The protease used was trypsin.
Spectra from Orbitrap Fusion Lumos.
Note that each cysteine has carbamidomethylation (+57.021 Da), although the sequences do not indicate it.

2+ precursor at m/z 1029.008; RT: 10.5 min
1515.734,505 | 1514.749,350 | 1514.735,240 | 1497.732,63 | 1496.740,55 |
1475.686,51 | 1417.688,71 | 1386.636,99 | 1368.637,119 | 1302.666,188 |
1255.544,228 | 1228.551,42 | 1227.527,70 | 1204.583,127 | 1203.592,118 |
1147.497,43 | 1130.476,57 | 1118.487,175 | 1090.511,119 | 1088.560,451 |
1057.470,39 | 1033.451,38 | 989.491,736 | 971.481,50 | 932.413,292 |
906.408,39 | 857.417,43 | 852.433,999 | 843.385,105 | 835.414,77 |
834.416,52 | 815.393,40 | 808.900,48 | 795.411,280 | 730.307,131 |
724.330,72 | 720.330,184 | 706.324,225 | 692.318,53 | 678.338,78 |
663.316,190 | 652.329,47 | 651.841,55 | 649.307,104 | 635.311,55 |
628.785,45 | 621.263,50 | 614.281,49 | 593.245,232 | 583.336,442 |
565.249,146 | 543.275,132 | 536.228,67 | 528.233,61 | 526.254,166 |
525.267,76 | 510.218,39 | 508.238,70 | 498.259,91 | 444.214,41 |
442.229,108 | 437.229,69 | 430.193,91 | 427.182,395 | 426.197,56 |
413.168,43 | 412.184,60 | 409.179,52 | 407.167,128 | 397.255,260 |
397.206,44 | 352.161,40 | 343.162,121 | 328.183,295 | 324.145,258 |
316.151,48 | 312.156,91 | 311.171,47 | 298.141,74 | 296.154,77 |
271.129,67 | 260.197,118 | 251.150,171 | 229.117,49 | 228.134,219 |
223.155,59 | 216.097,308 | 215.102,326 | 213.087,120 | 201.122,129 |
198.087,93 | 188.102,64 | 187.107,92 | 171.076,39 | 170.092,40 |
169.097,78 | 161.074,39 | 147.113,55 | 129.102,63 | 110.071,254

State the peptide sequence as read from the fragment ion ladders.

The precursor at m/z 1029.008, charge 2+, has a neutral mass of 2056.001 Da.

y series, C-terminal end first, starting from the mass of water plus a proton (19.018):
y1 147.113: +128.095 = K
y2 260.197: +113.084 = L/I
y3 397.255: +137.058 = H
y4 583.336: +186.081 = W
y6 795.411: +212.075 = possibly D + P
y7 852.433: +57.022 = G
y8 989.491: +137.058 = H
y9 1088.560: +99.069 = V
y10 1203.592: +115.032 = D
y11 1302.666: +99.074 = V
y12 1417.688: +115.022 = D
y13 1514.735: +97.047 = P
From the final y ion to the whole peptide (MH+): 542.27 = an open gap

The b ions, taken from the N-terminus, build up from a proton (1.007):
b2 215.102: +214.095 = possibly D + V
b3 328.183: +113.081 = L/I
b4 442.229: +114.046 = N
b5 543.275: +101.046 = T

What the steps support is [gap 214.095]LNTPDVDVHG[gap 212.075]WHLK; they leave the rest open. L = Leu or Ile.

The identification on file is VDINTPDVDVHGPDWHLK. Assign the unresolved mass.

VD weighs 214.095, for the gap of 214.095.
PD weighs 212.080, for the gap of 212.075.
Peptide mass: 2056.001 Da (calculated).

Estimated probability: 99%
Annotated peaks: 110.071 -> imm(H), 129.102 -> y1-H2O, 147.113 -> y1, 187.107 -> a2, 188.102 -> internal NT-CO, 198.087 -> internal NT-H2O, 201.122 -> internal DI-CO, 213.087 -> internal PD, 215.102 -> b2, 216.097 -> internal NT, 223.155 -> internal HL-CO, 228.134 -> internal IN, 229.117 -> internal DI, 251.150 -> internal HL, 260.197 -> y2, 312.156 -> internal PDV, 324.145 -> internal WH, 328.183 -> b3, 343.162 -> internal DIN, 352.161 -> internal DVH, 397.255 -> y3, 407.167 -> internal HGPD, 409.179 -> internal DVHG, 427.182 -> internal PDVD, 437.229 -> internal WHL, 442.229 -> b4, 525.267 -> b5-H2O, 526.254 -> b5-NH3, 536.228 -> internal PDWH, 543.275 -> b5, 583.336 -> y4, 649.307 -> internal PDWHL, 651.841 -> y11^2, 795.411 -> y6, 834.416 -> y7-H2O, 835.414 -> y7-NH3, 852.433 -> y7, 971.481 -> y8-H2O, 989.491 -> y8, 1088.560 -> y9, 1203.592 -> y10, 1302.666 -> y11, 1417.688 -> y12, 1496.740 -> y13-H2O, 1497.732 -> y13-H2O+i, 1514.735 -> y13